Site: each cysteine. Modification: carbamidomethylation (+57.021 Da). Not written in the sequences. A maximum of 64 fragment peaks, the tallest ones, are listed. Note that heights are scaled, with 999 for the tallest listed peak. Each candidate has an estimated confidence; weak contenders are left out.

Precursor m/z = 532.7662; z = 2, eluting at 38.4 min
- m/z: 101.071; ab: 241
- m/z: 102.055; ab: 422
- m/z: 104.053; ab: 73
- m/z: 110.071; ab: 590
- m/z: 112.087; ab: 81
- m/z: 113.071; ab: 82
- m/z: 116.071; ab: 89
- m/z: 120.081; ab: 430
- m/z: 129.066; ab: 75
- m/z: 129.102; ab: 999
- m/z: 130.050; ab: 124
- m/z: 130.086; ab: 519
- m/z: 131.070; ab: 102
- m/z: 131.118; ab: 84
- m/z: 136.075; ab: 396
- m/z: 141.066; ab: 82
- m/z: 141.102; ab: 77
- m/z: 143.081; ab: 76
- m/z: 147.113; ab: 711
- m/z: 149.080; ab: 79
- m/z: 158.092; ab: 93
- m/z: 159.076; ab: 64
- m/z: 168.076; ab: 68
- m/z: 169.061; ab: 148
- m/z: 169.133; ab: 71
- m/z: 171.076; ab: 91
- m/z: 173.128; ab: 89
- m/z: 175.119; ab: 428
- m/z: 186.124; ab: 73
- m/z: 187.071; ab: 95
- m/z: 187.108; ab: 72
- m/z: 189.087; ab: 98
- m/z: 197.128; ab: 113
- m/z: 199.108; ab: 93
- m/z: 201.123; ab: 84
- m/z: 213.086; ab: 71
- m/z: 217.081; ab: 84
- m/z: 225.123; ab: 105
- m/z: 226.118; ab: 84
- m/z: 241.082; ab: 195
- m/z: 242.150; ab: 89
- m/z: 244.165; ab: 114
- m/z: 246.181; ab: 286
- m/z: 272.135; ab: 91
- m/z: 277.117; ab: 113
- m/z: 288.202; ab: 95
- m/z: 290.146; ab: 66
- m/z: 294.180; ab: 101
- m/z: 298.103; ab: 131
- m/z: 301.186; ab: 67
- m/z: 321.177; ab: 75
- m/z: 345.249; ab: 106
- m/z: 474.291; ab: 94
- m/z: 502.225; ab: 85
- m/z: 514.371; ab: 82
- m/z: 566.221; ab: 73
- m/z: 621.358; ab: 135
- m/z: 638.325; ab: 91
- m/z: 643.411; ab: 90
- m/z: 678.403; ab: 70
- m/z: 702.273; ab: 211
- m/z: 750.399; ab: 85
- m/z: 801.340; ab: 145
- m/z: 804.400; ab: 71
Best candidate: QGEEFEVVK
Match confidence: 99%
Molecular formula: C47H73N11O17
Calculated mass: 1063.5186 Da
Error: -0.7 ppm
Bond coverage: 6 of 8
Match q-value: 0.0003
Protein match: RNA exonuclease 4 (Rexo4, Q6PAQ4)
Protein positions: 313-321
Neutral mass: 1063.518 Da
Interpreted peaks:
101.071  a1
102.055  E immonium
120.081  F immonium
129.102  y1-H2O
130.086  y1-NH3
147.113  y1
158.092  a2
168.076  b2-H2O
169.061  b2-NH3
246.181  y2
298.103  b3-NH3
345.249  y3
474.291  y4
621.358  y5
702.273  b6-H2O
750.399  y6
801.340  b7-H2O

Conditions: The analysed material came from Mus musculus. Protease for the digest: trypsin. MS2 spectra: HCD, acquired on Q Exactive HF.